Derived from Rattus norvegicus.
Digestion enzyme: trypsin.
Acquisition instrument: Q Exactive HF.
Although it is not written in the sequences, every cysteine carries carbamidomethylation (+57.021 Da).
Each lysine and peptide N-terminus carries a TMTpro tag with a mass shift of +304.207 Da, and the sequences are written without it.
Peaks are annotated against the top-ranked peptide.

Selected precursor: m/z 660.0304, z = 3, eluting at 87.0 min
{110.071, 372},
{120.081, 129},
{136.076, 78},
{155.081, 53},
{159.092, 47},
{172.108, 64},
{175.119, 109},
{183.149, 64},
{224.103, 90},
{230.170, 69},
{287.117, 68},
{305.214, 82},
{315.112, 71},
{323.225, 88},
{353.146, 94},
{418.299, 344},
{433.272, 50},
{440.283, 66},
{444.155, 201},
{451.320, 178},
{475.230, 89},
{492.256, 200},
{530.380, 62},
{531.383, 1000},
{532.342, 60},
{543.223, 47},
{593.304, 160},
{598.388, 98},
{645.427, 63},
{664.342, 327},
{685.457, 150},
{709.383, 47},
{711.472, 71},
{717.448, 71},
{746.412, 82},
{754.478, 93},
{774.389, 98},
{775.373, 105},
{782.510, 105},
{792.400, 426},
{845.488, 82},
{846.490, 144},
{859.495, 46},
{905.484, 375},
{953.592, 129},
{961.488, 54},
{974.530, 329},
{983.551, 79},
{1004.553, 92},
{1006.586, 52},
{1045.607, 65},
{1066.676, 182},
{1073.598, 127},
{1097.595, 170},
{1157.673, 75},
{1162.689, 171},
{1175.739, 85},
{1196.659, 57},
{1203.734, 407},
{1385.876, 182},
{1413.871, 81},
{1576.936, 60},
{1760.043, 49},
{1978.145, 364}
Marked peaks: 175.119: y1 | 492.256: y4 | 593.304: y5 | 664.342: y6 | 792.400: y7 | 905.484: y8 | 1004.553: y9 | 418.299: b1 | 531.383: b2 | 685.457: b4 | 845.488: b5 | 974.530: b6 | 1073.598: b7 | 475.230: y4-NH3 | 774.389: y7-H2O | 775.373: y7-NH3 | 1045.607: a7 | 155.081: PG internal | 315.112: PGC internal | 444.155: PGCE internal | 543.223: PGCEV internal | 136.076: imm Y | 305.214: whole tag
Sequence: LIPGCEVIQATPYGR, 99%
Modified residues: only the fixed ones
Chemical formula: C82[13C]7H145N21[15N]2O25S
Theoretical neutral mass: 1977.0678 Da
Error: +0.8 ppm
Taxon: Rattus norvegicus
Neutral mass: 1977.069 Da
Residues whose order the peaks leave open: P3-G4, P12-G14